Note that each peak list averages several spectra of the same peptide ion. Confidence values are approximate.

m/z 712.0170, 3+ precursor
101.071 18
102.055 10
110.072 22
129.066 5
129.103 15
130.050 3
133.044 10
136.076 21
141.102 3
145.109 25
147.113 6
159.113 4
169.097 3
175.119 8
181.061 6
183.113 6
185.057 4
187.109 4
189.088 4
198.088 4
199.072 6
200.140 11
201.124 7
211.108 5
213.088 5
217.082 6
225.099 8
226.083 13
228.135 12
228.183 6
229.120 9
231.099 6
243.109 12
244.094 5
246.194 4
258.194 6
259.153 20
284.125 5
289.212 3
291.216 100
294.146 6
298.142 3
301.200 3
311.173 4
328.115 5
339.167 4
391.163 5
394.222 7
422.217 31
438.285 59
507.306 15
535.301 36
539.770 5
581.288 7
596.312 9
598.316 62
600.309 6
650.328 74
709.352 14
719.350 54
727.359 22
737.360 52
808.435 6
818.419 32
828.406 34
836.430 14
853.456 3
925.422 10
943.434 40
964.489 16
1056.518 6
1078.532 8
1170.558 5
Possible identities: {"(itraq4)-NYLDSVQNLDTEC(cam)FK(itraq4)": "99%"}
PTMs: an iTRAQ 4-plex tag on the N-terminus, carbamidomethylation on C13 and an iTRAQ 4-plex tag on K15; Calculated mass: 2133.0292 Da; Intensity explained: 83%; Bonds covered: 14 of 14; From protein: High molecular weight rhoptry protein 3 (RhopH3, Q8I395); Residues: 324-338; Species: Plasmodium falciparum; Order not fixed by the main ion series: none
Assignments: 101.071 -> imm(Q) | 102.055 -> imm(E) | 133.044 -> imm(C(cam)) | 136.076 -> imm(Y) | 145.109 -> intact tag | 159.113 -> int SV-CO | 169.097 -> int SV-H2O | 187.109 -> int SV | 189.088 -> int DT-CO | 199.072 -> int DT-H2O | 200.140 -> int VQ-CO | 201.124 -> int LD-CO | 213.088 -> int TE-H2O | 217.082 -> int DT | 228.135 -> int VQ | 229.120 -> int LD | 231.099 -> int TE | 243.109 -> int QN | 259.153 -> b1 | 291.216 -> y1 | 394.222 -> a2 | 422.217 -> b2 | 438.285 -> y2 | 507.306 -> a3 | 535.301 -> b3 | 581.288 -> y3-NH3 | 598.316 -> y3 | 650.328 -> b4 | 709.352 -> y4-H2O | 719.350 -> b5-H2O | 727.359 -> y4 | 737.360 -> b5 | 808.435 -> a6 | 818.419 -> b6-H2O | 828.406 -> y5 | 836.430 -> b6 | 925.422 -> y6-H2O | 943.434 -> y6 | 964.489 -> b7 | 1056.518 -> y7 | 1078.532 -> b8 | 1170.558 -> y8

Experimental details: Sample organism: Plasmodium falciparum. Precursor fragmentation: HCD.